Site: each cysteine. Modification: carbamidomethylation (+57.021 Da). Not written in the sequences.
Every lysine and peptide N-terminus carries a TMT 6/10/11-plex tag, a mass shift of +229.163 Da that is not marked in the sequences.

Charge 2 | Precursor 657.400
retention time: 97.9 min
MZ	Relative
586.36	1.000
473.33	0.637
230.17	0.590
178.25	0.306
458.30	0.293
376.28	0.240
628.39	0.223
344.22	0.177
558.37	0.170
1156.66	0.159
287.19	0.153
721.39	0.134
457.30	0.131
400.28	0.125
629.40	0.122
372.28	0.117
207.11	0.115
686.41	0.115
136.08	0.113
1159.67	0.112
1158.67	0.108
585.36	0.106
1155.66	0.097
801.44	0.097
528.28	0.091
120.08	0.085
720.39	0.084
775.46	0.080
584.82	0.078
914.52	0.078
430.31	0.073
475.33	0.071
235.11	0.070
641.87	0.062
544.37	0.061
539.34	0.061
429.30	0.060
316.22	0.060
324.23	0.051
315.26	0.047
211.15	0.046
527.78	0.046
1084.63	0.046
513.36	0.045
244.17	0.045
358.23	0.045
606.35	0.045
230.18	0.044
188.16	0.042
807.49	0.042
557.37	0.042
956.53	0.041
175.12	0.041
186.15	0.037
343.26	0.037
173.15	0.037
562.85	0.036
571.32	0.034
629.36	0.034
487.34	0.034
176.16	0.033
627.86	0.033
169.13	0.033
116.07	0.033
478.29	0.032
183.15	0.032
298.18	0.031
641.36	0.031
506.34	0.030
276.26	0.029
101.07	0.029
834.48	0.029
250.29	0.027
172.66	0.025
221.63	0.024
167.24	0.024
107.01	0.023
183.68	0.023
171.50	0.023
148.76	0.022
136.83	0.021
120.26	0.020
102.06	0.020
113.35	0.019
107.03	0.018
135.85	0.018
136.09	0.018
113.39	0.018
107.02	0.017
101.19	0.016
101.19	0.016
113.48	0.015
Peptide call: GIIDFYK (prob. 99%)
Calculated mass: 1312.7797 Da; Matched intensity: 26%; Backbone bonds with an ion: 6 of 6; Protein match: DNA polymerase III subunit alpha (Dhaf_2410, B8FTK4); Protein's organism: Desulfitobacterium hafniense; Observed mass: 1312.785 Da; Order not shown by the fragments: none
Peak identities:
mz,ion
120.08,imm F
136.08,imm Y
230.17,intact tag
287.19,b1
372.28,a2
376.28,y1
400.28,b2
513.36,b3
539.34,y2
628.39,b4
686.41,y3
775.46,b5
801.44,y4
914.52,y5

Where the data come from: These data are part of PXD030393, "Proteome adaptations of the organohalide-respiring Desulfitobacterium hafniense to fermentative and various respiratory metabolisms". Source species: Desulfitobacterium hafniense DCB-2. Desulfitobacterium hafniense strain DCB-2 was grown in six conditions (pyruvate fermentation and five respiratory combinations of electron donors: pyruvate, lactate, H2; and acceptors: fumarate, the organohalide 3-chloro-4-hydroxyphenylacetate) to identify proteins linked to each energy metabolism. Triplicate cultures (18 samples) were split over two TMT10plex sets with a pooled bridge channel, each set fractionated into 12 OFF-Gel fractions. Protease for the digest: trypsin. Acquired on Orbitrap Fusion Lumos with HCD.